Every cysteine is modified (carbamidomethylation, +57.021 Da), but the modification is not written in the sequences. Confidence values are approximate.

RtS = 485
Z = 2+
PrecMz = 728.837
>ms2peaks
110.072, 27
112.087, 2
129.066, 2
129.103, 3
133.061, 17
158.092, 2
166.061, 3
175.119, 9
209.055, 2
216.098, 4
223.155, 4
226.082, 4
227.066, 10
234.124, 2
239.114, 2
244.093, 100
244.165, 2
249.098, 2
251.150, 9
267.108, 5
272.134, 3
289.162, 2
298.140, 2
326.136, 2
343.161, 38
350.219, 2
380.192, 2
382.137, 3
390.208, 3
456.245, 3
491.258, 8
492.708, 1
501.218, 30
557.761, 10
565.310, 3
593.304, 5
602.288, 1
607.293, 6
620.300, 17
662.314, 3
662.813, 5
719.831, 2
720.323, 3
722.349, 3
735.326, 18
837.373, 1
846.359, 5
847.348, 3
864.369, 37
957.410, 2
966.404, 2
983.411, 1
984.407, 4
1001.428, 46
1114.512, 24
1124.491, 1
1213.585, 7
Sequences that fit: {"DQVLHEDETTNR": 0.99}
Calculated monoisotopic mass: 1455.6590 Da; Backbone bonds with an ion: 10 of 11; Protein match: Guanine nucleotide-binding protein G(o) subunit alpha (GNAO1, P09471); Neutral mass: 1455.659 Da; Residues whose order the peaks leave open: D1-Q2
Ion assignments:
mz,ion
110.072,imm H
112.087,imm R-NH3
158.092,y1-NH3
175.119,y1
216.098,a2
223.155,int(LH-CO)
226.082,b2-H2O
227.066,b2-NH3
239.114,int(HE-CO)
244.093,b2
249.098,int(HE-H2O)
251.150,int(LH)
267.108,int(HE)
272.134,y2-NH3
289.162,y2
326.136,b3-NH3
343.161,b3
350.219,int(VLH)
380.192,int(LHE)
382.137,int(HED)
390.208,y3
456.245,b4
491.258,y4
492.708,y8-NH3^2
501.218,y8^2
557.761,y9^2
565.310,a5
593.304,b5
602.288,y5-H2O
607.293,y10^2
620.300,y5
662.314,y11-H2O^2
662.813,y11-NH3^2
719.831,precursor-H2O^2
720.323,precursor-NH3^2
722.349,b6
735.326,y6
837.373,b7
846.359,y7-H2O
847.348,y7-NH3
864.369,y7
983.411,y8-H2O
984.407,y8-NH3
1001.428,y8
1114.512,y9
1213.585,y10

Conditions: Sample organism: Homo sapiens. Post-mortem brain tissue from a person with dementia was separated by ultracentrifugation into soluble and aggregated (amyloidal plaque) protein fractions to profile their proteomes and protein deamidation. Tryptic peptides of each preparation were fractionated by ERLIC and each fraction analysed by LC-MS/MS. Sample conditions: run type: fraction series; material: post-mortem brain tissue; clinical group: dementia; fraction: ERLIC fraction 13. These are HCD spectra.